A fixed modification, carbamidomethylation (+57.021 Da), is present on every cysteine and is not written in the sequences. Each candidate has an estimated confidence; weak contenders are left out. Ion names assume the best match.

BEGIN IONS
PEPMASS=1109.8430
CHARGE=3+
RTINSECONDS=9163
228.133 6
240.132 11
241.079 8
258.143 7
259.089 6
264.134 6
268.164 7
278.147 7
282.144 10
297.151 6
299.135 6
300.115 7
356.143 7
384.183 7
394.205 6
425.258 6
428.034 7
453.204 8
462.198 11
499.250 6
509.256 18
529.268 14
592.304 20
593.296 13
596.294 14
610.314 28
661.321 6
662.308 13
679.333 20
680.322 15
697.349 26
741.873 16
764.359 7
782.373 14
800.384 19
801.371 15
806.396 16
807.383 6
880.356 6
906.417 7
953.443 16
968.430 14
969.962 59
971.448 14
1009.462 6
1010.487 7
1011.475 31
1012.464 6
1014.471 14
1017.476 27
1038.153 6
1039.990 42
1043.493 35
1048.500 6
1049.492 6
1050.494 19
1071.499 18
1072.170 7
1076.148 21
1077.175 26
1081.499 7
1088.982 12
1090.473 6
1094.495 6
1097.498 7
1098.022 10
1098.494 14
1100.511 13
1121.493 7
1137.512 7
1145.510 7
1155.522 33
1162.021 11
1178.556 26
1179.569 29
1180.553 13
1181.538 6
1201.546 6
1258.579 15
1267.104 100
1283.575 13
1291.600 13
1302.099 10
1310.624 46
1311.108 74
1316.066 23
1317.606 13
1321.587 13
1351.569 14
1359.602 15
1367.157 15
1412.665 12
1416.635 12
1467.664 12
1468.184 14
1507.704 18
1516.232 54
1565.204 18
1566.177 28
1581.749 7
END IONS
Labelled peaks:
425.258,y3
1014.471,y8
741.873,y12^2+
806.396,y13^2+
969.962,y16^2+
1088.982,y18^2+
1316.066,y22^2+
1359.602,y23^2+
1565.204,y27^2+
1076.148,y28^3+
610.314,b6
697.349,b7
1039.990,y18-H3PO4^2+
1097.498,y19-H3PO4^2+
1162.021,y20-H3PO4^2+
1267.104,y22-H3PO4^2+
1310.624,y23-H3PO4^2+
1367.157,y24-H3PO4^2+
1516.232,y27-H3PO4^2+
278.147,b3-H2O
592.304,b6-H2O
593.296,b6-NH3
679.333,b7-H2O
680.322,b7-NH3
1291.600,b13-H3PO4
268.164,a3
1077.175,precursor-H3PO4^3+
228.133,int. NL
241.079,int. EE-H2O
259.089,int. EE
264.134,int. PPS-H2O
282.144,int. PPS
299.135,int. PSN
499.250,int. PSNLS
ID: TPPSNLSPIEDAS(+79.97)PTEELRQAAEMEELHR
Confidence in the match: 90%
PTMs: phosphorylation on S13 | Molecular formula: C136H220N39O54PS | Precursor mass error: -1.6 ppm | Matched intensity: 44% | Bond coverage: 10 of 28 | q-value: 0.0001 | Measured neutral mass: 3326.507 Da

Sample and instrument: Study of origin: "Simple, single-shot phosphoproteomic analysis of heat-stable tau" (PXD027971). The study covers Macaca mulatta and Rattus norvegicus. Conditions of this sample: material: dorsolateral prefrontal cortex; time: 28.6 years of age; age group: aged; extract: heat-stable fraction, TiO2 phosphopeptide enrichment. The enzyme used for digestion was trypsin. Acquisition was done on Q Exactive.